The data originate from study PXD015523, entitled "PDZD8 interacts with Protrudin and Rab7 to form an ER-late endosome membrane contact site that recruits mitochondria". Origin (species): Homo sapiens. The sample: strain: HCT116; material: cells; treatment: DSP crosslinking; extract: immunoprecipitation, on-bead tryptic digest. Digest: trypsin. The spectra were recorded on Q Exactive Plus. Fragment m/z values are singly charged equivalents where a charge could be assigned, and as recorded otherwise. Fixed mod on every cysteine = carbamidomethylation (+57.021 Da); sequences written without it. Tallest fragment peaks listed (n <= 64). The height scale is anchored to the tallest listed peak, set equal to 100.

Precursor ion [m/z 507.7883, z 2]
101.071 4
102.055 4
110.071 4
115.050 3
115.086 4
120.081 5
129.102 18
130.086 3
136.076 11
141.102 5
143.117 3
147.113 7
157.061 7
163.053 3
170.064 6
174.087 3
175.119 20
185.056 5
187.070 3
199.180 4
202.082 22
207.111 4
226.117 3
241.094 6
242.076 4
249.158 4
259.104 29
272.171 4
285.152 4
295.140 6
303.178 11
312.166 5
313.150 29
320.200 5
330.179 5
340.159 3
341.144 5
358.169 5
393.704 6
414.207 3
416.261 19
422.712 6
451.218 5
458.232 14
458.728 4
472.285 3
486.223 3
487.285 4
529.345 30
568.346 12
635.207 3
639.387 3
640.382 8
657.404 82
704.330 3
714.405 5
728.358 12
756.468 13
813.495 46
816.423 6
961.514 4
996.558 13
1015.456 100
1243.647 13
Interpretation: SNGVQLLQR 0.99
Chemical formula: C42H75N15O14; Theoretical neutral mass: 1013.5618 Da; Mass error: +0.3 ppm; Matched intensity: 46%; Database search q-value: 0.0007; Protein match: Protein unc-45 homolog A (UNC45A, Q9H3U1); Protein positions: 194-202
Fragment assignments:
y5+ 657.404
y7+ 813.495
y4+ 529.345
b3+ 259.104
b2+ 202.082
y1+ 175.119
y3+ 416.261
y6+ 756.468
y2+ 303.178
y5-NH3+ 640.382
b3-H2O+ 241.094
b4-NH3+ 341.144
b2-NH3+ 185.056
a4+ 330.179
b4+ 358.169
imm Q 101.071
b3-NH3+ 242.076
a2+ 174.087
b4-H2O+ 340.159